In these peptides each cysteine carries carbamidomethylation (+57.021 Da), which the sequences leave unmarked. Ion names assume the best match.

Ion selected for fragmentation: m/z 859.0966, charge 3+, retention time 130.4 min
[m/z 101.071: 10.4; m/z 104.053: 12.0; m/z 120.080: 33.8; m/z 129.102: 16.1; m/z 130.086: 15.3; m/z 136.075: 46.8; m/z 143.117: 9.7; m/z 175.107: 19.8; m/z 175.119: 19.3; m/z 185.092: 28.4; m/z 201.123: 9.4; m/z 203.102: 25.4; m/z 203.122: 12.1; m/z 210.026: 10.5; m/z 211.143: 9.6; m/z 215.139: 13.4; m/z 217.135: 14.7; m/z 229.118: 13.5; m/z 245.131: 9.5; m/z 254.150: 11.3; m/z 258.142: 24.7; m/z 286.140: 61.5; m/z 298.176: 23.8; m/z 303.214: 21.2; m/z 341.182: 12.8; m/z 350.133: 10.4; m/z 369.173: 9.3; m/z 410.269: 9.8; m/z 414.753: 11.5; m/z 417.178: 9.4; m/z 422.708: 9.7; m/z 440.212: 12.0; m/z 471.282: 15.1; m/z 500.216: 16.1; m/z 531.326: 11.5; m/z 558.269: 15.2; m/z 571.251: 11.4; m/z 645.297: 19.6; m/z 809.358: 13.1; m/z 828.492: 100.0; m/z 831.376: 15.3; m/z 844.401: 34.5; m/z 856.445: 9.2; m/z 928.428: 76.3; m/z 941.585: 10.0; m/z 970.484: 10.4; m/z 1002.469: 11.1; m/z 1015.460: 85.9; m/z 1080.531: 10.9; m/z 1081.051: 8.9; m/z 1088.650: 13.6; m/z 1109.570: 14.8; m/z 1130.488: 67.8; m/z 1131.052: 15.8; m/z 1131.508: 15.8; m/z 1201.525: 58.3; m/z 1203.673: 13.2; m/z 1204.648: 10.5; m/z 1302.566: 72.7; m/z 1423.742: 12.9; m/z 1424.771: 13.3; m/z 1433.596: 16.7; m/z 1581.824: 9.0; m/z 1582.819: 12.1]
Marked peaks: 303.214 -> y2, 531.326 -> y4, 828.492 -> y7, 414.753 -> y7++, 941.585 -> y8, 1088.650 -> y9, 1203.673 -> y10, 1423.742 -> y12, 1581.824 -> y14, 203.102 -> b2, 129.102 -> y1-H2O, 130.086 -> y1-NH3, 185.092 -> b2-H2O, 298.176 -> b3-H2O, 175.107 -> a2, 350.133 -> internal GYE, 120.080 -> immonium F, 136.075 -> immonium Y, 1582.819 -> y14 M+1
Rank 1: TTITGYEVEGTGYDFLPTVLDRK [probable, 90%]
Chemical formula: C116H179N27O39
Precursor mass error: -6.7 ppm
Share of listed intensity explained: 32%
Protein match: Cystathionine beta-synthase (DPMN_058196, A0A9D4C1J5)
Protein positions: 273-295
Measured neutral mass: 2574.268 Da
Order not shown by the fragments: I3-E9, G10-T11, G12-Y13, P17-V19, L20-D21, R22-K23
Probable co-eluting peptide: DGLMTADSPWSGYYR (2+, m/z 859.88): 175.119 -> y1, 286.140 -> b3, 417.178 -> b4, 558.269 -> y4, 645.297 -> y5, 831.376 -> y6, 928.428 -> y7, 1015.460 -> y8, 1130.488 -> y9, 1201.525 -> y10, 1302.566 -> y11

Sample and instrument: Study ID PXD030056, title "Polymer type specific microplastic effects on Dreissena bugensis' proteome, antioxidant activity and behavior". Sample source (organism): Dreissena rostriformis bugensis. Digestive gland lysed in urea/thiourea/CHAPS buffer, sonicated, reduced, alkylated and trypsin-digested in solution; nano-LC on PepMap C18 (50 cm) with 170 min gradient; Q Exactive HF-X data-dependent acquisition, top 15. Sample conditions: material: digestive gland. Peptides were produced with trypsin as the protease. MS instrument: Q Exactive HF-X.